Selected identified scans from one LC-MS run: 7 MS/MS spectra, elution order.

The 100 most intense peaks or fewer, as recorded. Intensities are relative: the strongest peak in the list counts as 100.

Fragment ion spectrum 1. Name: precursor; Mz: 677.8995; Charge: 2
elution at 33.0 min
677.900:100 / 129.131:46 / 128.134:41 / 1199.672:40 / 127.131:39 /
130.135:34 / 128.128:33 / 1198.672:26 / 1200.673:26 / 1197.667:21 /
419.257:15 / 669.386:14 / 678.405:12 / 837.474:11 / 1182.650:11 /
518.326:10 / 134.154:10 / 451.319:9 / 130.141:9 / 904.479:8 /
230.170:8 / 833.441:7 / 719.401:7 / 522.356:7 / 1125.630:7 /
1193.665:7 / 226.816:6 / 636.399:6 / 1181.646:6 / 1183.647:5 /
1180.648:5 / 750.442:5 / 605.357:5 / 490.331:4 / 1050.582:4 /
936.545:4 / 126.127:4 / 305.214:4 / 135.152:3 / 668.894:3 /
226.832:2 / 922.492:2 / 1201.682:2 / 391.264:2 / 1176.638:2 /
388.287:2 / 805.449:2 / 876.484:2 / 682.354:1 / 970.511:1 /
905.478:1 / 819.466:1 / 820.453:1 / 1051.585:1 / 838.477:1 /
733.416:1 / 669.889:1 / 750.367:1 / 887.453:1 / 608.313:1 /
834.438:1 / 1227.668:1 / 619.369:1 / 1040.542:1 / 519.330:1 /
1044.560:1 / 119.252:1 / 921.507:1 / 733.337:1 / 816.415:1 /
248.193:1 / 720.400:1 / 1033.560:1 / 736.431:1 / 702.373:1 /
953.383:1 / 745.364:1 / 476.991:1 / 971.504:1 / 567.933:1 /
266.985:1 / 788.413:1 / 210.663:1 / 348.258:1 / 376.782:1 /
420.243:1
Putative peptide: [+304.2071]-NVSNNAK[+304.2071]
Confidence in the match: 99%
Fragment ions:
precursor++: 677.900
reporter: 129.131
reporter: 128.134
reporter: 127.131
reporter: 130.135
reporter: 128.128
b1: 419.257
precursor-NH3++: 669.386
precursor++ 13C: 678.405
y5: 837.474
b2: 518.326
reporter: 134.154
y1: 451.319
reporter: 130.141
b6: 904.479
b5: 833.441
b4: 719.401
y2: 522.356
y3: 636.399
y4: 750.442
b3: 605.357
a2: 490.331
y6: 936.545
reporter: 126.127
tag ion: 305.214
reporter: 135.152
precursor-H2O++: 668.894
a1: 391.264
a5: 805.449
a6: 876.484
b6 13C: 905.478
y5-H2O: 819.466
y5-NH3: 820.453
y5 13C: 838.477
y4-NH3: 733.416
precursor-NH3++ 13C: 669.889
b6-NH3: 887.453
b5 13C: 834.438
y3-NH3: 619.369
b2 13C: 519.330
b5-NH3: 816.415
b4 13C: 720.400
b4-NH3: 702.373

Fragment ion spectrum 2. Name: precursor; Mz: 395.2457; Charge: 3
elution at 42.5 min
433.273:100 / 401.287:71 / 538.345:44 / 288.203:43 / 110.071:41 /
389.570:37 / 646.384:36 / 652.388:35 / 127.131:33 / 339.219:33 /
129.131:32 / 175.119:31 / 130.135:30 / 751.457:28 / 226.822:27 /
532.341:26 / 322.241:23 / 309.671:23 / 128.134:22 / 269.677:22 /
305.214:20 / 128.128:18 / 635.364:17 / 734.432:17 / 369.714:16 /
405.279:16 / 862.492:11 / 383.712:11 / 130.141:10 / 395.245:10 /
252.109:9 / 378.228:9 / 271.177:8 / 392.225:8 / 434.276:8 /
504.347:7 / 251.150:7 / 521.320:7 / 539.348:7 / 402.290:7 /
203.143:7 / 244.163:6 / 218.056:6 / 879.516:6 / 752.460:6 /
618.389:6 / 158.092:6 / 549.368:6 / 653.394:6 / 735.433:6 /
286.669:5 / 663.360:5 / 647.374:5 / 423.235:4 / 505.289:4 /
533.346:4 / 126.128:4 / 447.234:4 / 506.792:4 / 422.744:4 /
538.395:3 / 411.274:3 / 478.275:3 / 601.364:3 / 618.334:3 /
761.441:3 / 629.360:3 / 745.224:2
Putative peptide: [+304.2071]-QVNHLLR
Confidence in the match: 99%
Fragment ions:
b1: 433.273
y3: 401.287
y4: 538.345
y2: 288.203
H immonium: 110.071
precursor-NH3+++: 389.570
b3: 646.384
y5: 652.388
reporter: 127.131
reporter: 129.131
y1: 175.119
reporter: 130.135
y6: 751.457
b2: 532.341
reporter: 128.134
y4++: 269.677
tag ion: 305.214
reporter: 128.128
y5-NH3: 635.364
y6-NH3: 734.432
a1: 405.279
b4-NH3++: 383.712
reporter: 130.141
precursor+++: 395.245
int NH: 252.109
y2-NH3: 271.177
b4++: 392.225
b1 13C: 434.276
a2: 504.347
int HL: 251.150
y4-NH3: 521.320
y4 13C: 539.348
y3 13C: 402.290
y6 13C: 752.460
a3: 618.389
y1-NH3: 158.092
y5 13C: 653.394
y6-NH3 13C: 735.433
b2 13C: 533.346
reporter: 126.128
int NHLL: 478.275
b3-NH3: 629.360

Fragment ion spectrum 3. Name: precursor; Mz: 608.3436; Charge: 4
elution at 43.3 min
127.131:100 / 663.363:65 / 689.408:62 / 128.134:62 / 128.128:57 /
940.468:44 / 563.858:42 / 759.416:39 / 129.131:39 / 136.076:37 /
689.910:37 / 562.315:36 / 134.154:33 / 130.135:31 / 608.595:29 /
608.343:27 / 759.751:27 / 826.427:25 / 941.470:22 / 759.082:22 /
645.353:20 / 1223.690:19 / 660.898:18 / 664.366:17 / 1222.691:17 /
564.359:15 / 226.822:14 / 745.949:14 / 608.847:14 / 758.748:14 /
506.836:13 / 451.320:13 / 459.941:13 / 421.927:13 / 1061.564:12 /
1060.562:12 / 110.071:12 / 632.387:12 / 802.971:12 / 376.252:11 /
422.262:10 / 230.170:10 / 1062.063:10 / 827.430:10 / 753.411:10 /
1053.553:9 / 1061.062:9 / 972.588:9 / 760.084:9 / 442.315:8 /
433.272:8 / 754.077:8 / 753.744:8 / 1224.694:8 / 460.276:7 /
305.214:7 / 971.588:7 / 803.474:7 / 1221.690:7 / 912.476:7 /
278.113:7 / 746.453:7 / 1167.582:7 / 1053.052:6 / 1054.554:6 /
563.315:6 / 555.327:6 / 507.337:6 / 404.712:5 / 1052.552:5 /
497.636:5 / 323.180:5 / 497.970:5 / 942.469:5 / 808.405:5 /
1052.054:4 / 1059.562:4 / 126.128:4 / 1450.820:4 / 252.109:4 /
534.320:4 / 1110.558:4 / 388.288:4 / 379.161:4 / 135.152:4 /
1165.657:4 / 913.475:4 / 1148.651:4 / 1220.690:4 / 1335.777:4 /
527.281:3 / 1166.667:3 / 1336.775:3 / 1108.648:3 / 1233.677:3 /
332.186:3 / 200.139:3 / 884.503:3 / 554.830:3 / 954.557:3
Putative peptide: [+304.2071]-AGETYNIGGHNEK[+304.2071]K[+304.2071]
Confidence in the match: 99%
Fragment ions:
reporter: 127.131
b4: 663.363
y7++: 689.408
reporter: 128.134
reporter: 128.128
b6: 940.468
y4++: 563.858
reporter: 129.131
Y immonium: 136.076
y7++ 13C: 689.910
b3: 562.315
reporter: 134.154
reporter: 130.135
precursor++++ 13C: 608.595
precursor++++: 608.343
b5: 826.427
b6 13C: 941.470
b4-H2O: 645.353
y6++: 660.898
b4 13C: 664.366
y4++ 13C: 564.359
y8++: 745.949
precursor++++ 13C2: 608.847
y3++: 506.836
y1: 451.320
y7+++: 459.941
y5+++: 421.927
H immonium: 110.071
y5++: 632.387
y9++: 802.971
b1: 376.252
y5+++ 13C: 422.262
b5 13C: 827.430
b7: 1053.553
y2++: 442.315
b2: 433.272
y7+++ 13C: 460.276
tag ion: 305.214
y9++ 13C: 803.474
a6: 912.476
int YN: 278.113
y8++ 13C: 746.453
b7 13C: 1054.554
b3 13C: 563.315
y3++ 13C: 507.337
y8+++: 497.636
y8+++ 13C: 497.970
b6 13C2: 942.469
reporter: 126.128
int HN: 252.109
a3: 534.320
int TYN: 379.161
reporter: 135.152
a6 13C: 913.475
y10++: 884.503

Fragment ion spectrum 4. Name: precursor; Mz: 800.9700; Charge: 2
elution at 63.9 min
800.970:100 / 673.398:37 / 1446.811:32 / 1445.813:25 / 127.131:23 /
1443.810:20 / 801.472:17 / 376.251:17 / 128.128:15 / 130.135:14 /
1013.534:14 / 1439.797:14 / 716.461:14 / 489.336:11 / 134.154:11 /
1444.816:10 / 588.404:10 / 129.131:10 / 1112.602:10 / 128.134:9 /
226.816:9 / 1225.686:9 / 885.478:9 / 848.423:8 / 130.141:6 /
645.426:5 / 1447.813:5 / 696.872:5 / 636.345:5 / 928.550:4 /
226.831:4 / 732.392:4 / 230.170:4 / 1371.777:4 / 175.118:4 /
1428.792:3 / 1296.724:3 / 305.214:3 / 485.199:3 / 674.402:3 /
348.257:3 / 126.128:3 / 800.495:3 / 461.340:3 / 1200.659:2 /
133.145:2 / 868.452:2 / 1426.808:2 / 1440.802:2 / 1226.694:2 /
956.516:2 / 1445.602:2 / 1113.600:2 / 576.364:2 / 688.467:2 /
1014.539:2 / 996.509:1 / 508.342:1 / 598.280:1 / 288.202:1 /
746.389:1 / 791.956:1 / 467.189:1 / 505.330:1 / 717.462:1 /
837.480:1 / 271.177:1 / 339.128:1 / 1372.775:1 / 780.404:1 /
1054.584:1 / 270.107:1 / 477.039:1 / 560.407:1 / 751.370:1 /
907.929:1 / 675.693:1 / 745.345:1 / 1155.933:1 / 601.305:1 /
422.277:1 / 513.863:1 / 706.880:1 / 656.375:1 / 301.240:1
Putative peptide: [+304.2071]-ALVGAPDGSQIIR
Confidence in the match: 99%
Fragment ions:
precursor++: 800.970
y6: 673.398
reporter: 127.131
precursor++ 13C: 801.472
b1: 376.251
reporter: 128.128
reporter: 130.135
y10: 1013.534
b5: 716.461
b2: 489.336
reporter: 134.154
b3: 588.404
reporter: 129.131
y11: 1112.602
reporter: 128.134
y12: 1225.686
y8: 885.478
reporter: 130.141
b4: 645.426
b7: 928.550
y1: 175.118
tag ion: 305.214
int PDGSQ: 485.199
y6 13C: 674.402
a1: 348.257
reporter: 126.128
a2: 461.340
b10: 1200.659
reporter: 133.145
y8-NH3: 868.452
b12: 1426.808
y12 13C: 1226.694
y9: 956.516
y11 13C: 1113.600
a5: 688.467
y10 13C: 1014.539
y10-NH3: 996.509
int PDGSQI: 598.280
y2: 288.202
precursor-H2O++: 791.956
b5 13C: 717.462
y2-NH3: 271.177
b9-H2O: 1054.584
int PDG: 270.107
a3: 560.407
y6-NH3: 656.375

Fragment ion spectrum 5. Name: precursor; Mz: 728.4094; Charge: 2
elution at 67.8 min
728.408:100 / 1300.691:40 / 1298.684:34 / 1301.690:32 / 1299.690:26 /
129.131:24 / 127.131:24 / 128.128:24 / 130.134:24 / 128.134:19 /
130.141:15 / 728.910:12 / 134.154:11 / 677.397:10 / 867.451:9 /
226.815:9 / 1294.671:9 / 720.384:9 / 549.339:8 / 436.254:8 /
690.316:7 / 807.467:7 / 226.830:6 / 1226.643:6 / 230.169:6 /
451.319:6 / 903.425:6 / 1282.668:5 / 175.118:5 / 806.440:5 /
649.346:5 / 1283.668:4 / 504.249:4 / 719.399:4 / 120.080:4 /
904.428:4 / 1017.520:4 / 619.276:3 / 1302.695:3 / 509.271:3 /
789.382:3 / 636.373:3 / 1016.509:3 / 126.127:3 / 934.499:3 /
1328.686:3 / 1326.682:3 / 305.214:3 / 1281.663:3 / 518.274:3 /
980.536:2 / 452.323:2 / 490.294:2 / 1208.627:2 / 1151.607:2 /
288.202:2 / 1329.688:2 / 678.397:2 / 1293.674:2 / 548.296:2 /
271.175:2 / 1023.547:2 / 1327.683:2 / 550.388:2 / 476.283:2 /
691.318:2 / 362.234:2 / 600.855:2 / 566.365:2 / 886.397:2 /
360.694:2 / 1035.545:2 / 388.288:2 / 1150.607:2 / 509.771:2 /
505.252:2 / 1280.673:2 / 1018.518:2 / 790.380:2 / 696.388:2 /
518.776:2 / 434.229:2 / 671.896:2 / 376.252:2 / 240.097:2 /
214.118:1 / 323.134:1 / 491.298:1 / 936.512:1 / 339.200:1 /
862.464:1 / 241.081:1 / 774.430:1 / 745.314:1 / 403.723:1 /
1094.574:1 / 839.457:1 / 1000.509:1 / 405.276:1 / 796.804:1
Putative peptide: [+304.2071]-GASEAFISTLR
Confidence in the match: 99%
Fragment ions:
precursor++: 728.408
reporter: 129.131
reporter: 127.131
reporter: 128.128
reporter: 130.134
reporter: 128.134
reporter: 130.141
precursor++ 13C: 728.910
reporter: 134.154
b6: 867.451
b5: 720.384
y7: 807.467
y1: 175.118
b4: 649.346
precursor-H2O++: 719.399
F immonium: 120.080
reporter: 126.127
tag ion: 305.214
b7: 980.536
b9-H2O 13C: 1151.607
y2: 288.202
y2-NH3: 271.175
y9: 1023.547
y4: 476.283
b1: 362.234
b9-H2O: 1150.607
y8: 936.512
y10: 1094.574
a6: 839.457
a2: 405.276

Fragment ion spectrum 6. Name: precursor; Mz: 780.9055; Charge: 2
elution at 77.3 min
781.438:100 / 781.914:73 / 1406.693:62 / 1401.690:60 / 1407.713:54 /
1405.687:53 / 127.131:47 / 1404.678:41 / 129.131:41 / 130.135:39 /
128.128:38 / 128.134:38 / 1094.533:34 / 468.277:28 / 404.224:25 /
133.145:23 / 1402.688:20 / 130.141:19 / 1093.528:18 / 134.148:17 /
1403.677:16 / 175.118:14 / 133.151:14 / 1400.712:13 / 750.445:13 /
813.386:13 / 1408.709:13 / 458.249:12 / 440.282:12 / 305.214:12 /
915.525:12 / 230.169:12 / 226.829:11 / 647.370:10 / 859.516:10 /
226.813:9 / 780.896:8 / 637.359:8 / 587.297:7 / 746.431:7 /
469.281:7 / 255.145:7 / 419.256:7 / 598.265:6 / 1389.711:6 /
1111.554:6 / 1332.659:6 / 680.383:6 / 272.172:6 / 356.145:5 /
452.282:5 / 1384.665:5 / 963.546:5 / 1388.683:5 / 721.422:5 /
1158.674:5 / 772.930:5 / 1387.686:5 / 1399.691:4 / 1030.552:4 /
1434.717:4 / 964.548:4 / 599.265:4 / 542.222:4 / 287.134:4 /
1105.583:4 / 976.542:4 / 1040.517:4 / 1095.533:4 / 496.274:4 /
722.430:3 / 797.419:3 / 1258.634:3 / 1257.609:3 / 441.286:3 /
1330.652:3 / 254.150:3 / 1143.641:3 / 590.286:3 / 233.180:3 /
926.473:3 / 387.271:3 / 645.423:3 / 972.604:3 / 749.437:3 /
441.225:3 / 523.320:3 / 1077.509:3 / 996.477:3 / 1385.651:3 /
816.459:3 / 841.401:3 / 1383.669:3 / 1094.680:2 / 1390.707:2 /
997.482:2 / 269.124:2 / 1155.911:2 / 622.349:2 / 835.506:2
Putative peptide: [+304.2071]-YPGVLEYMER
Confidence in the match: 90%
Fragment ions:
reporter: 127.131
reporter: 129.131
reporter: 130.135
reporter: 128.128
reporter: 128.134
b1: 468.277
reporter: 133.145
reporter: 130.141
y9: 1093.528
reporter: 134.148
y1: 175.118
reporter: 133.151
a1: 440.282
tag ion: 305.214
b1 13C: 469.281
y4: 598.265
b6: 963.546
b4: 721.422
b6 13C: 964.548
y4 13C: 599.265
y2-NH3: 287.134
b4 13C: 722.430
a1 13C: 441.286
y8: 996.477
y8 13C: 997.482
b3: 622.349
Probably co-isolated: [+304.2071]-NIDVLIADTAGR, 2+, precursor 781.45. Ions: y4 404.224, y6 590.286, b3 647.370, b4 746.431, y8 816.459, b5 859.516, y9 915.525, b6 972.604, y10 1030.552, y11 1143.641, b8 1158.674

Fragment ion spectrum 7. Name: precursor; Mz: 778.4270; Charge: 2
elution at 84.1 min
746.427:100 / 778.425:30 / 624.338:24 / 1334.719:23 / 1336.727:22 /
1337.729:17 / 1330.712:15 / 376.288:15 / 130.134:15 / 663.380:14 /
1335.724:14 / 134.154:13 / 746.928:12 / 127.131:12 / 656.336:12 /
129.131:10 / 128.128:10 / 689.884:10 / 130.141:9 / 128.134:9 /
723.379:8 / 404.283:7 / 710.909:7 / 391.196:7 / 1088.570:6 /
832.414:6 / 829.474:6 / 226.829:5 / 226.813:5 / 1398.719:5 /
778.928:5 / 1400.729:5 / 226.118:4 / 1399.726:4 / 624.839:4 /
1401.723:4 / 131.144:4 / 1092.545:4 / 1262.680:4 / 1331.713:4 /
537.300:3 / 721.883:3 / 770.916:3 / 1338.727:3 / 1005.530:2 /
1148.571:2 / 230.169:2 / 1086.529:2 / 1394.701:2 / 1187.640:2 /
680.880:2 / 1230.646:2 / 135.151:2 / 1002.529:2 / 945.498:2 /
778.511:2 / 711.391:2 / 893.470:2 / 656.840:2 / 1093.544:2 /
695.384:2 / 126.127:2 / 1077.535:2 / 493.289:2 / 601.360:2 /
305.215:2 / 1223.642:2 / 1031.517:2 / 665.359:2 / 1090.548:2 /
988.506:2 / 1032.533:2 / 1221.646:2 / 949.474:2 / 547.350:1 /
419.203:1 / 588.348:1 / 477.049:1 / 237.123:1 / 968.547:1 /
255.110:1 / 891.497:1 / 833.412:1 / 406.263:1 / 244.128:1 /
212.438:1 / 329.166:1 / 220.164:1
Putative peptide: [+304.2071]-VM[+15.9949]NLDRFDLL
Confidence in the match: 99%
Fragment ions:
precursor-CH4SO++: 746.427
precursor++: 778.425
a1: 376.288
reporter: 130.134
y5: 663.380
reporter: 134.154
precursor-CH4SO++ 13C: 746.928
reporter: 127.131
b8++: 656.336
reporter: 129.131
reporter: 128.128
reporter: 130.141
reporter: 128.134
b1: 404.283
y9-CH4SO: 1088.570
b5-CH4SO: 829.474
precursor++ 13C: 778.928
reporter: 131.144
y8: 1005.530
reporter: 135.151
b5: 893.470
b8++ 13C: 656.840
reporter: 126.127
b3-CH4SO: 601.360
tag ion: 305.215
b3: 665.359
y8-NH3: 988.506
y7: 891.497

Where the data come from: Digestion: trypsin. MS used: Orbitrap Fusion Lumos.